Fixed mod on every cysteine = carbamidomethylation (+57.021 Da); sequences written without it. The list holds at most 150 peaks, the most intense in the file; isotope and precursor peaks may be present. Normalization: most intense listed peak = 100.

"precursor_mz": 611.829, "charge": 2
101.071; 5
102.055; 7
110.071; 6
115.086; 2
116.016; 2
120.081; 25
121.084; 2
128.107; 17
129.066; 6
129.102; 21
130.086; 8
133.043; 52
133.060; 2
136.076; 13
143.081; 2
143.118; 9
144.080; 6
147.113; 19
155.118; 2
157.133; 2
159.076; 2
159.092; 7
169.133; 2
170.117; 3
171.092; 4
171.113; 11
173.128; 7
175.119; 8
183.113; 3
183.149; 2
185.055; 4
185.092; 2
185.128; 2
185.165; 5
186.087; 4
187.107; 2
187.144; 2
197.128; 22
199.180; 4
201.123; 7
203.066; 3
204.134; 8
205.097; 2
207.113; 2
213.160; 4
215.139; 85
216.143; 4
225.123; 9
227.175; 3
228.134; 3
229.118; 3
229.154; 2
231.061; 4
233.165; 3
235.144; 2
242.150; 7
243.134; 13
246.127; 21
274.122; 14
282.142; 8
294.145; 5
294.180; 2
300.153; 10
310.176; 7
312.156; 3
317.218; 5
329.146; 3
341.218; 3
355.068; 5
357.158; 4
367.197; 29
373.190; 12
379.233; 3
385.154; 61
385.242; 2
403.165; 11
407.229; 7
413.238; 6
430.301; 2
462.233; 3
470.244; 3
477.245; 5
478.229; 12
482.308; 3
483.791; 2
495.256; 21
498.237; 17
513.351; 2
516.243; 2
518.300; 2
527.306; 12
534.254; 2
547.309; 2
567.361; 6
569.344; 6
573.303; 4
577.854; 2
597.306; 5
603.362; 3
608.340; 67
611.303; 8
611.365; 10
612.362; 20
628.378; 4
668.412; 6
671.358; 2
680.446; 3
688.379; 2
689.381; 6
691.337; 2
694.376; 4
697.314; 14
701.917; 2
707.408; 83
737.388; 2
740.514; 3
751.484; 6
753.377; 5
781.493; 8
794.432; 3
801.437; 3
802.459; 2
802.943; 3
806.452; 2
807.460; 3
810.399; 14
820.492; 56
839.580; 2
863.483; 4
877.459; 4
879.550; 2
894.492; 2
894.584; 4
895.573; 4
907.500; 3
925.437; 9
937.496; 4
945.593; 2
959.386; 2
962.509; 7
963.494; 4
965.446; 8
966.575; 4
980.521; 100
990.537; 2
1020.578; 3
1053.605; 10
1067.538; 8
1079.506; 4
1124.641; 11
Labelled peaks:
y1 +K	147.11
y2 +Y	310.18
y3 +G	367.20
y4 +Q	495.26
y5 +L	608.34
y6 +V	707.41
y7 +L	820.49
y8 +C	980.52
y9^2 +I	547.31
b2 +EI	243.13
b3 +C	403.17
b4 +L	516.24
y1-18	129.10
y1-17	130.09
y4-18	477.25
y4-17	478.23
y8-17	963.49
b2-18	225.12
b3-18	385.15
b4-18	498.24
b5-18	597.31
a1	102.06
a2	215.14
int(LV-28)	185.17
int(QG)	186.09
int(LV)	213.16
int(LQ)	242.15
int(IC-28)	246.13
int(IC)	274.12
int(VLQ)	341.22
int(CLV)	373.19
int(LQGY)	462.23
imm. Q	101.07
imm. C(cam)	133.04
imm. Y	136.08
a2 iso1	216.14
Candidate peptides:
1. EICLVLQGYK (prob. 0.99)
Mods: only the fixed ones; Formula: C55H91N13O16S; Calculated mass: 1221.6427 Da; Intensity explained: 58%; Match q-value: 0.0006; Residues the ladder does not order: none

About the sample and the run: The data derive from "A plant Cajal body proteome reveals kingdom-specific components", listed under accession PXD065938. Sample origin: Nicotiana benthamiana. Sample details: material: leaf nuclear fractions and isolated Cajal bodies; extract: fluorescence-activated sorted nuclei and particles, crosslink reversed; method: label-free, Orbitrap Exploris 480, top20 HCD; pooled peak list. Digestion: trypsin. Note that fragments of known charge are reported as if singly charged.